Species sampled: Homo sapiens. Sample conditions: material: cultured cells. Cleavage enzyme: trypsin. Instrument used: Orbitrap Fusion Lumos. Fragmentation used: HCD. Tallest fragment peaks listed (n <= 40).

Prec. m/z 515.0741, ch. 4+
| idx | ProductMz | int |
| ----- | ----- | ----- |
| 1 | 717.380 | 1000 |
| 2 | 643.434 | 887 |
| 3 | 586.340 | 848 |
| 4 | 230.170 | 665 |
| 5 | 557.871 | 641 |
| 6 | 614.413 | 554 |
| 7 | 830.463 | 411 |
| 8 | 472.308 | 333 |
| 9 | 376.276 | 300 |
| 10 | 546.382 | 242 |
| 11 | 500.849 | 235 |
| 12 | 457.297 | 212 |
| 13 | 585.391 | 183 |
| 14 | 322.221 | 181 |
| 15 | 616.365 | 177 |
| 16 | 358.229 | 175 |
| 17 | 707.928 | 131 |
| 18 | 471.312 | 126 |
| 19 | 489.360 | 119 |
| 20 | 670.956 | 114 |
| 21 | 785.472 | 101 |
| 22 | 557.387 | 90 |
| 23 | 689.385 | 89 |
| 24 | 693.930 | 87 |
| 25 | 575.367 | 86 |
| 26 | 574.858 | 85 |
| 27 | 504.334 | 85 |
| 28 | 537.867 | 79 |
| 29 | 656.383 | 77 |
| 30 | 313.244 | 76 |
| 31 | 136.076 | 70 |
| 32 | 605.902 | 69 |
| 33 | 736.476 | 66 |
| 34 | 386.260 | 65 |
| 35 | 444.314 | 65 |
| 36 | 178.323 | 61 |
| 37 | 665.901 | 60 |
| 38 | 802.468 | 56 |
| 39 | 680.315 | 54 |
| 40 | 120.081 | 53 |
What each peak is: 376.276 = y1 | 489.360 = y2 | 546.382 = y3 | 643.434 = y4 | 322.221 = y4++ | 500.849 = y5++ | 557.871 = y6++ | 614.413 = y7++ | 670.956 = y8++ | 736.476 = y9++ | 358.229 = b1 | 457.297 = b2 | 586.340 = b3 | 717.380 = b4 | 830.463 = b5 | 707.928 = b8++ | 605.902 = y7-NH3++ | 689.385 = a4 | 802.468 = a5 | 444.314 = internal NK(+229.16)-CO | 472.308 = internal NK(+229.16) | 585.391 = internal LNK(+229.16) | 230.170 = cleaved tag
Best match: (+229.16)-QVEMILNK(+229.16)PGLK(+229.16)
Posterior probability: 99%
Not ruled out: none close
Chemical formula: C85[13C]12H168N19[15N]3O23S | Intensity explained: 84% | From protein: Aldo-keto reductase family 1 member B1 (AKR1B1, P15121) | Cleavage: one end was not made by the enzyme